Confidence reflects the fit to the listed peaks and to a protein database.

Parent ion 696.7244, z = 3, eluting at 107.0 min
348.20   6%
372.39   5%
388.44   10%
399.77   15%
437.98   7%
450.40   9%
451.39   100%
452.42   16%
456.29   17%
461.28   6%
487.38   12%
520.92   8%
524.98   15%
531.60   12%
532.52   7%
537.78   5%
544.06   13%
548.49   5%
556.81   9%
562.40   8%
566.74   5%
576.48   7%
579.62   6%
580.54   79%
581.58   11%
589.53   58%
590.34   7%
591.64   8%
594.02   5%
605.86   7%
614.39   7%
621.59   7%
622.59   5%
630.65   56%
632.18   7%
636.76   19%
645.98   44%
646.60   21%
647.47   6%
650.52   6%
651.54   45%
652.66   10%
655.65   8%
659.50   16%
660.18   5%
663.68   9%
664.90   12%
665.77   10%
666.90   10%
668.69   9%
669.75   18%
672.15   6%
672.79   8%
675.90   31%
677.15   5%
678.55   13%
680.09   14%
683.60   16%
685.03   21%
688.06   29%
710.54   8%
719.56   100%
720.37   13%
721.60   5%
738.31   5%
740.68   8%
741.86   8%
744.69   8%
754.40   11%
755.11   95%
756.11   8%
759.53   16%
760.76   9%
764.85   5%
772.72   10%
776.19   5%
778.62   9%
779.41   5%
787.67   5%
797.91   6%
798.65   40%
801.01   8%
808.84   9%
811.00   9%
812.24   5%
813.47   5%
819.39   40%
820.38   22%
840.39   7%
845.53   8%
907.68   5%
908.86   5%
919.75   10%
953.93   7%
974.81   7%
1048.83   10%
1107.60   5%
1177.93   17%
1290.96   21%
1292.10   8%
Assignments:
- 451.39: y1 +K(tmtpro)
- 580.54: y2 +E
- 651.54: y3 +A
- 798.65: y4 +M(ox)
- 520.92: y6 2+ +EI
- 531.60: b2 +(tmtpro)-LI
- 659.50: b3 +Q
- 772.72: b4 +L
- 919.75: b5 +M(ox)
- 1048.83: b6 +E
- 524.98: b6 2+
- 1177.93: b7 +E
- 589.53: b7 2+
- 1290.96: b8 +I
- 645.98: b8 2+
- 719.56: b9 2+ +M(ox)
- 755.11: b10 2+ +A
- 819.39: b11 2+ +E
- 452.42: y1 13C
- 581.58: y2 13C
- 652.66: y3 13C
- 1292.10: b8 13C
Suggested sequence: (tmtpro)-LIQLM(ox)EEIM(ox)AEK(tmtpro) (confidence 99%)
Modifications: a TMTpro tag on the N-terminus, oxidation on M5, oxidation on M9 and a TMTpro tag on K12 | Formula: C79[13C]14H160N16[15N]4O28S2 | Protein match: Probable ATP-dependent RNA helicase DDX17 (DDX17, Q92841) | Residues: 406-417 | Taxon: Homo sapiens | Precursor neutral mass: 2087.151 Da | Order taken from the database: L1-I2

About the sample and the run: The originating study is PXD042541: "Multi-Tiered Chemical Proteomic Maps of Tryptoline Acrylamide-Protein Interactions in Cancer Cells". Sample source (organism): Homo sapiens. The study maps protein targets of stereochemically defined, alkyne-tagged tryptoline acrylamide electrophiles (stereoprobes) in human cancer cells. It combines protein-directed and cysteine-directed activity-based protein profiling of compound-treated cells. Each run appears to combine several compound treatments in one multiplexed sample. The sample: strain: Ramos; material: cells. The digesting enzyme was trypsin. Fragmented by CID. Low-resolution MS/MS; allow 0.5 m/z on fragment masses.